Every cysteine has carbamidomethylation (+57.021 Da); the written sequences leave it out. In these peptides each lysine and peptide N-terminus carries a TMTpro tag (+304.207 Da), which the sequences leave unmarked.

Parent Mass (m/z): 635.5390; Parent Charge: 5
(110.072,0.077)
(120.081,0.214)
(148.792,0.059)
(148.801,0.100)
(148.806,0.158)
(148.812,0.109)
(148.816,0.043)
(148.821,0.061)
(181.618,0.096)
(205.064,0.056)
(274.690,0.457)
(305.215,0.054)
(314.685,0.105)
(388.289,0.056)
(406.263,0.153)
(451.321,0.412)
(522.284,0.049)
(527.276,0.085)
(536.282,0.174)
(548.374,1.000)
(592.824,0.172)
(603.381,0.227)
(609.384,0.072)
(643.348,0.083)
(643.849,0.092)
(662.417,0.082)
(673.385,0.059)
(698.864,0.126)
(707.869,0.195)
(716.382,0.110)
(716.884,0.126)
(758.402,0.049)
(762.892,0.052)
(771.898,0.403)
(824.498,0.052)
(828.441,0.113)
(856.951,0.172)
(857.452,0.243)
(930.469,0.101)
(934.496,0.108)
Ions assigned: imm. H 110.072, imm. F 120.081, internal GM[Oxidation] 205.064, y2++ 274.690, tag ion 305.215, b1+ 406.263, y1+ 451.321, b7-H2O++ 527.276, b7++ 536.282, y2+ 548.374, b8++ 592.824, b9++ 643.348, b9++ isotope 643.849, y3+ 662.417, b10-H2O++ 698.864, b10++ 707.869, b11-H2O++ 762.892, b11++ 771.898, b12++ 828.441, b13++ 856.951, b13++ isotope 857.452, b14++ 930.469, b6+ 934.496
First choice: TPGTWSHITEQIGM[Oxidation]FSFTGLNPK
Posterior probability: 99%
Other candidates: -
Mods: oxidation on M14; Chemical formula: C132[13C]14H223N31[15N]4O41S; Calculated monoisotopic mass: 3172.6513 Da; Mass error: +2.3 ppm; Share of listed intensity explained: 75%; Taxon: Mus musculus; Measured neutral mass: 3172.659 Da; Residues the ladder does not order: P2-S6, F15-L20

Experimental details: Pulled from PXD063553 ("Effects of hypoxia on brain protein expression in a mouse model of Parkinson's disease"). The material is from Mus musculus. Digestion: trypsin. Fragmentation | HCD.